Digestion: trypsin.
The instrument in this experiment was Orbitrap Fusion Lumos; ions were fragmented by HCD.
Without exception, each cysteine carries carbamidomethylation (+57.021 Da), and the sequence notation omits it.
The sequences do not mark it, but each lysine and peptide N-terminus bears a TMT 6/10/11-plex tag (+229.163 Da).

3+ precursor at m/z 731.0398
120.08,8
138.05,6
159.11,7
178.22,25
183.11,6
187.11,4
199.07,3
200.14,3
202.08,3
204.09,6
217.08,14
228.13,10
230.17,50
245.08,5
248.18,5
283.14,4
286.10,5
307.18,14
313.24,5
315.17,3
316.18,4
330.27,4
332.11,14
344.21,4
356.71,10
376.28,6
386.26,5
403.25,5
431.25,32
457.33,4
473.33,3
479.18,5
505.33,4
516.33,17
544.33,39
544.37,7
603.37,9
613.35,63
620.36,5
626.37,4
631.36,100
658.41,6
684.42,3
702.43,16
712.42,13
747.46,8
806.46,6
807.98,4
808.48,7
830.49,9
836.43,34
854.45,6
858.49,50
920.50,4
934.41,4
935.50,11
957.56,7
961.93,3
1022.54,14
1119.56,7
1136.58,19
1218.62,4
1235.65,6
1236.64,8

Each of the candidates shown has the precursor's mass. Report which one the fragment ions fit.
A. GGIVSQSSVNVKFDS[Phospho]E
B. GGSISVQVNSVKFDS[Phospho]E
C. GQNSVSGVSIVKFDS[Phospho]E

Candidate B. b and y ions matched to peaks: 5 for A, 9 for B and 3 for C.

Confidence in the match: 99%
Peaks accounted for: y5 934.41, b2 344.21, b3 431.25, b4 544.33, b5 631.36, b7 858.49, b8 957.56, b12^2+ 807.98, b15^2+ 1022.54, y2-H3PO4 217.08, y3-H3PO4 332.11, y4-H3PO4 479.18, y5-H3PO4 836.43, y6-H3PO4 935.50, y8-H3PO4 1136.58, y9-H3PO4 1235.65, b5-H2O 613.35, b6-H2O 712.42, a3 403.25, a4 516.33, a5 603.37, a7 830.49, internal SV-CO 159.11, internal SV 187.11, internal VQ-CO 200.14, internal NS 202.08, internal VQ 228.13, internal SVQ 315.17, internal VK 457.33, internal KF 505.33, internal SVK 544.37, internal KFD 620.36, internal NSVK 658.41, immonium F 120.08, tag ion 230.17, b12^2+ isotope 808.48